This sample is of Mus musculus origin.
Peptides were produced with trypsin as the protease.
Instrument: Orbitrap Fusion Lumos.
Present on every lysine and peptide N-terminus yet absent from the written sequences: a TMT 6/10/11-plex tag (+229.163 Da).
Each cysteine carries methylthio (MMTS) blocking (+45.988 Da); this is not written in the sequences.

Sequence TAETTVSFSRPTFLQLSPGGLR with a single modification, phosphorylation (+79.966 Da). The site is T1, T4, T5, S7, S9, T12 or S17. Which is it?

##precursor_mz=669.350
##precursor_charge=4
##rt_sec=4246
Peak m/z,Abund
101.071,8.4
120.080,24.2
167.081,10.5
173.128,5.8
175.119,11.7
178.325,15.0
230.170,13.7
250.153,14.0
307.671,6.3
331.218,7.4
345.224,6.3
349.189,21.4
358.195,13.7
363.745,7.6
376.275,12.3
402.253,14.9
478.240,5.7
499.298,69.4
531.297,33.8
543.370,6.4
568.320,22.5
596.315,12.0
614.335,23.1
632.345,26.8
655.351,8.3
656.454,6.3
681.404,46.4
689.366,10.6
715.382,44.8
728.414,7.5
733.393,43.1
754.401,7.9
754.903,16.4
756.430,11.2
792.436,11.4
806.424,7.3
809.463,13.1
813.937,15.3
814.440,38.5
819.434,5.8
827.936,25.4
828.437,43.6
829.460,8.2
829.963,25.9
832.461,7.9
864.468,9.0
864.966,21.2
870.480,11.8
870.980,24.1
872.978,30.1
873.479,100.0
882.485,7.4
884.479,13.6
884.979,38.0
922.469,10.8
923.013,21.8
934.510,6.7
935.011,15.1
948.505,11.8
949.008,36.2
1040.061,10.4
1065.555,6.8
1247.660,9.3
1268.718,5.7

The residue carrying it is S17: TAETTVSFSRPTFLQLS[+79.9663]PGGLR. Judged by b13++ at 827.936, b14++ at 884.479 and b15++ at 948.505, the fit is to S17 and not to T12. On the basis of b13++ at 827.936, b14++ at 884.479 and b15++ at 948.505, the site that fits is S17, not S9. A fit to b13++ at 827.936, b14++ at 884.479 and b15++ at 948.505 is obtained with S17 and not with S7.

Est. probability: 99%
Fragment assignments:
- y5+, 499.30
- y7-H3PO4+, 681.40
- b13++ iso1, 828.44
- b5+, 733.39
- b3+, 531.30
- y16-H3PO4++, 872.98
- b4+, 632.35
- b13++, 827.94
- imm F, 120.08
- b4-H2O+, 614.34
- y6-H3PO4+, 568.32
- b2+, 402.25
- y5++, 250.15
- intact tag, 230.17
- b14++, 884.48
- y8-H3PO4+, 809.46
- b15++, 948.51
- y1+, 175.12
- imm Q, 101.07
- b10++, 655.35
- y15-H3PO4++, 829.46
- b6+, 832.46
- b12++, 754.40
- b1+, 331.22
- y3+, 345.22
- int(SFSR), 478.24